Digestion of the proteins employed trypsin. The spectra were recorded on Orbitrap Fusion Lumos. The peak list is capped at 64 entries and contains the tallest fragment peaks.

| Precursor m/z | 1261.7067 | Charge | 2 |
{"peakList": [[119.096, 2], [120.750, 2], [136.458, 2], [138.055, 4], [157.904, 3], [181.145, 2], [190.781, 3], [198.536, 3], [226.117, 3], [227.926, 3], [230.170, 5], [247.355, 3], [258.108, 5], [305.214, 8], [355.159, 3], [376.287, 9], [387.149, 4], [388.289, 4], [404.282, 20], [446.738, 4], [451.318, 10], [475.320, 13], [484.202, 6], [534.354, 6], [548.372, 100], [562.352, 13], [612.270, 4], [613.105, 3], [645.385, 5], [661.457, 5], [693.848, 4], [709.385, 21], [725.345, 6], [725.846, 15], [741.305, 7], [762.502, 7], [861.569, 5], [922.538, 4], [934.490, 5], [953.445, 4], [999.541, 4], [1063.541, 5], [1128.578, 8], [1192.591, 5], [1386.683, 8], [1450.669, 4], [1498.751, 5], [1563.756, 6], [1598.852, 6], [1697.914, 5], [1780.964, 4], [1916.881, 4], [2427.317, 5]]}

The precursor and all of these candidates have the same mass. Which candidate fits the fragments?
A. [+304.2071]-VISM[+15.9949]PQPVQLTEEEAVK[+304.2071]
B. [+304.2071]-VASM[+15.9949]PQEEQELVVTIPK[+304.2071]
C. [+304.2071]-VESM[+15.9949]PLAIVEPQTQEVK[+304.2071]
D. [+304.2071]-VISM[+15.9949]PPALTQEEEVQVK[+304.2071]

Which one? B, [+304.2071]-VASM[+15.9949]PQEEQELVVTIPK[+304.2071].

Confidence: high, 99%
Marked peaks:
  548.372 y2
  709.385 b4
  404.282 b1
  475.320 b2
  562.352 b3
  451.318 y1
  376.287 a1
  305.214 tag ion
  1128.578 b8-CH4SO
  762.502 y4
  741.305 internal PQEEQE
  534.354 a3
  484.202 internal PQEE
  645.385 b4-CH4SO
  258.108 internal QE
  1063.541 b7
  661.457 y3
  934.490 b6
  861.569 y5
  1192.591 b8
  999.541 b7-CH4SO
  387.149 internal QEE
  355.159 internal PQE
  226.117 internal PQ